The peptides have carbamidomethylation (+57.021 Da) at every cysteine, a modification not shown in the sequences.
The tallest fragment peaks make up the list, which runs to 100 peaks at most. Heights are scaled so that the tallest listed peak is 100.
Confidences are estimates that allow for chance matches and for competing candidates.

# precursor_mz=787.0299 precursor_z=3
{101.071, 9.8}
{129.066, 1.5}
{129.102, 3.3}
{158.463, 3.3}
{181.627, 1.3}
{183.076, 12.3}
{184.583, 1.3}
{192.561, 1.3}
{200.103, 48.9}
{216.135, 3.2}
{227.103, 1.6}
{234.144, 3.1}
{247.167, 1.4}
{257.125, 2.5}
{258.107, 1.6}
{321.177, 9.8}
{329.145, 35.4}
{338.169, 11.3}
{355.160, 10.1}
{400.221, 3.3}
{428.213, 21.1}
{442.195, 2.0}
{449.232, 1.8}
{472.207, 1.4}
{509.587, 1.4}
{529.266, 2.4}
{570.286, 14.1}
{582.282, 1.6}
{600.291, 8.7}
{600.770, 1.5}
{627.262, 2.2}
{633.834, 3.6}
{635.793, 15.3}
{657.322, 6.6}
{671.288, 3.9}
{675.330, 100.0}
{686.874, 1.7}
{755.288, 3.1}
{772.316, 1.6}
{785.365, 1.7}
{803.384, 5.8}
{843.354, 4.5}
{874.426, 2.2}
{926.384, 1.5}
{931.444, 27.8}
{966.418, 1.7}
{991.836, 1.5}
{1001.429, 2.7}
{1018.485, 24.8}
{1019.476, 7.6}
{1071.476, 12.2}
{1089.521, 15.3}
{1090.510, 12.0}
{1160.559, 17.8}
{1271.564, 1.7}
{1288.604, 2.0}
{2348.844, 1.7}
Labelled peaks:
y2+ +KS	234.144
y3+ +S	321.177
y4+ +Q	449.232
y6+ +PE	675.330
y6++	338.169
y7+ +Q	803.384
y8+ +A	874.426
y9+ +G	931.444
y10+ +S	1018.485
y11+ +A	1089.521
y12+ +A	1160.559
y13+ +Q	1288.604
b2+ +AQ	200.103
b3+ +E	329.145
b4+ +V	428.213
b5+ +T	529.266
b6+ +A	600.291
b10+	1071.476
y2-H2O+	216.135
y6-H2O+	657.322
y7-H2O+	785.365
y13-NH3+	1271.564
y13-H2O++	635.793
b2-NH3+	183.076
b6-H2O+	582.282
b9-NH3+	926.384
a4+	400.221
internal GA	129.066
internal PE	227.103
internal QQ	257.125
internal QE	258.107
internal QPE	355.160
internal PEQS	442.195
internal PEQSK	570.286
Q immonium	101.071
Candidate: AQEVTADNNQQAASGAQPEQSKS [99%]
Mods: none
Calculated monoisotopic mass: 2358.0684 Da
Cleavages seen: 16 of 22
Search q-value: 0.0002
Neutral mass: 2358.068 Da
Order not fixed by the main ion series: A1-Q2, D7-Q10, P18-E19, K22-S23

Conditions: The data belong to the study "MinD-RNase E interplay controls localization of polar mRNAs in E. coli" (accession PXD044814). This sample is of Escherichia coli origin. Digested with trypsin. Acquired on Q Exactive Plus. Fragments with a clear isotope pattern were recalculated as singly charged ions.